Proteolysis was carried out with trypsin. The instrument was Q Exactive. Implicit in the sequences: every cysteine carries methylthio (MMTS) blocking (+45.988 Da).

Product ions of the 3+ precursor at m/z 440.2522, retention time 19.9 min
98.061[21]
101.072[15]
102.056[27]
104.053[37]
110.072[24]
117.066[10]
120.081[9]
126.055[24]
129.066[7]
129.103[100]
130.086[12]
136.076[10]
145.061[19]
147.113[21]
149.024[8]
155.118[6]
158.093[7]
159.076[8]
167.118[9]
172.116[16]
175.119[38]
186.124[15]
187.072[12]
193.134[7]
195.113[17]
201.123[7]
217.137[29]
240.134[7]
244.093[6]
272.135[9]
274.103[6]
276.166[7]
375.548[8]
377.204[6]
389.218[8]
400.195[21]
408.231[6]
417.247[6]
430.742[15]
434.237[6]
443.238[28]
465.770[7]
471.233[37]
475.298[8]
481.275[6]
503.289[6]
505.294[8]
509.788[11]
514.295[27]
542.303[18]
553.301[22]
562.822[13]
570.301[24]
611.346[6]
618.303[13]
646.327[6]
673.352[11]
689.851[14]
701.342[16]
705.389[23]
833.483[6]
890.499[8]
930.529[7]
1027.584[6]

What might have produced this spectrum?
- PPPPPTNLKTEK (99%)

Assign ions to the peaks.
imm. E (102.056), y1-H2O (129.103), y1-NH3 (130.086), y1 (147.113), a2 (167.118), b2 (195.113), y10³⁺ (375.548), y3 (377.204), b4 (389.218), y7-H2O²⁺ (408.231), y7²⁺ (417.247), y8²⁺ (465.770), y4 (505.294), y9²⁺ (514.295), y10²⁺ (562.822), y11²⁺ (611.346), y7 (833.483), y8 (930.529), y9 (1027.584)